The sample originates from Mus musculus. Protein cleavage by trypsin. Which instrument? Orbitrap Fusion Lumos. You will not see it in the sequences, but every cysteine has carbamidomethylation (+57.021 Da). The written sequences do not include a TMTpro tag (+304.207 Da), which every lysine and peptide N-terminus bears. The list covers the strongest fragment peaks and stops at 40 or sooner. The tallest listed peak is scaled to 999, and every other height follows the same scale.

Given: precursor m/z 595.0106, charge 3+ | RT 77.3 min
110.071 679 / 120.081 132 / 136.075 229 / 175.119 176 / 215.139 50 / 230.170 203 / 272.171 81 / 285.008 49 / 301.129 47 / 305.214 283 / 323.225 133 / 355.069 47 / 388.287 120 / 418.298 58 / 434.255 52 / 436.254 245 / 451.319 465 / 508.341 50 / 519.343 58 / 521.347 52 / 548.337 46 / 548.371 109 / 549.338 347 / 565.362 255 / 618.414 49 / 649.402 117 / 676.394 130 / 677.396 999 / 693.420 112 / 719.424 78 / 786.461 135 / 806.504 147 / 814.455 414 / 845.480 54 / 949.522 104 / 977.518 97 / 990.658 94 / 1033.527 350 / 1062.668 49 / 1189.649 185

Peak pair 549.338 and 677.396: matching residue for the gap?
Measured gap 128.058 versus residue mass 128.059: a match to glutamine (Q).

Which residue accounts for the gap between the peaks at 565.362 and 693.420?
With a residue mass of 128.059, glutamine (Q) matches the gap of 128.058.

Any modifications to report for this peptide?
No, none.

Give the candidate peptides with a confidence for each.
{"MLQHYLQNK": "very strong"}

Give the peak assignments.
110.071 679 [imm H] / 120.081 132 [?] / 136.075 229 [imm Y] / 175.119 176 [?] / 215.139 50 [?] / 230.170 203 [?] / 272.171 81 [?] / 285.008 49 [?] / 301.129 47 [internal HY] / 305.214 283 [cleaved tag] / 323.225 133 [?] / 355.069 47 [?] / 388.287 120 [?] / 418.298 58 [?] / 434.255 52 [?] / 436.254 245 [b1] / 451.319 465 [y1] / 508.341 50 [?] / 519.343 58 [?] / 521.347 52 [a2] / 548.337 46 [y2-NH3] / 548.371 109 [?] / 549.338 347 [b2] / 565.362 255 [y2] / 618.414 49 [?] / 649.402 117 [a3] / 676.394 130 [y3-NH3] / 677.396 999 [b3] / 693.420 112 [y3] / 719.424 78 [?] / 786.461 135 [a4] / 806.504 147 [y4] / 814.455 414 [b4] / 845.480 54 [?] / 949.522 104 [a5] / 977.518 97 [b5] / 990.658 94 [?] / 1033.527 350 [?] / 1062.668 49 [?] / 1189.649 185 [?]

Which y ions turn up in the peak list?
y1, y2, y3 and y4.

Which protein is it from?
Nucleoporin NUP188 (Nup188, Q6ZQH8), residues 1497 to 1505.

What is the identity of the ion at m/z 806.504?
The peak at m/z 806.504 is y4: the last 4 residues (LQNK), charge 1+.